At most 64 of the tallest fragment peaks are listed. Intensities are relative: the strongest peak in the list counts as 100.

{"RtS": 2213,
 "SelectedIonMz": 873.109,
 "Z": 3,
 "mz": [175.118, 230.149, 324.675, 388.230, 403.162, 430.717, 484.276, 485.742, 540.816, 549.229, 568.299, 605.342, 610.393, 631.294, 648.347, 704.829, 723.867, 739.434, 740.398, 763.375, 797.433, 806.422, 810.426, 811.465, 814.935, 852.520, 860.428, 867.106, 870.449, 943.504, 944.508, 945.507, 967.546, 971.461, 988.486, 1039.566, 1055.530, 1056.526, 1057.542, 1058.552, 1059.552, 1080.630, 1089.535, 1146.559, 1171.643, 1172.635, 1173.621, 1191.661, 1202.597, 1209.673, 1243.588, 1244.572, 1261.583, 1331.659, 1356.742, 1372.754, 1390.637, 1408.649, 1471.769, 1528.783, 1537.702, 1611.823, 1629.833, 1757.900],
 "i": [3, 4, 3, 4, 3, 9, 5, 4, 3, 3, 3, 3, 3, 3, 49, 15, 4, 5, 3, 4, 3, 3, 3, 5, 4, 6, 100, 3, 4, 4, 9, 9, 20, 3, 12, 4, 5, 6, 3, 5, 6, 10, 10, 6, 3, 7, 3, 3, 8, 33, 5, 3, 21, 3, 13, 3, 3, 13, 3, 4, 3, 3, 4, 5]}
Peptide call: GITKPIELDLEFN(deam)GTQPDPYGGVR
Certainty: 99%
Modifications: deamidation on N13 | Monoisotopic mass: 2616.3071 Da | Share of listed intensity explained: 78% | Bonds covered: 15 of 23 | Protein: Protein YceI (yceI, A0A0D8FS63) | Protein positions: 117-140
Peak assignments:
175.118,y1 +R
388.230,y4 +GGV
648.347,y6 +PY
324.675,y6++
763.375,y7 +D
860.428,y8 +P
430.717,y8++
988.486,y9 +Q
1089.535,y10 +T
1146.559,y11 +G
1261.583,y12 +N(deam)
631.294,y12++
1408.649,y13 +F
704.829,y13++
1537.702,y14 +E
610.393,b6
739.434,b7 +E
852.520,b8 +L
967.546,b9 +D
484.276,b9++
1080.630,b10 +L
540.816,b10++
1209.673,b11 +E
605.342,b11++
1356.742,b12 +F
1471.769,b13 +N(deam)
1528.783,b14 +G
1629.833,b15 +T
1757.900,b16 +Q
971.461,y9-NH3
485.742,y9-H2O++
1390.637,y13-H2O
1191.661,b11-H2O
1611.823,b15-H2O
806.422,b15-H2O++
870.449,b16-H2O++
867.106,precursor-H2O+++
230.149,int(TK)
568.299,int(PIELD)

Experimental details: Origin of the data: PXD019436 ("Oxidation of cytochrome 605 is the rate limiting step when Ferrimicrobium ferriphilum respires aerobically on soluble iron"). Species sampled: Ferrimicrobium acidiphilum DSM 19497. Recorded for this sample: strain: DSM 19497; material: cells. The protease here was trypsin. Run on Orbitrap Fusion, fragmented with HCD.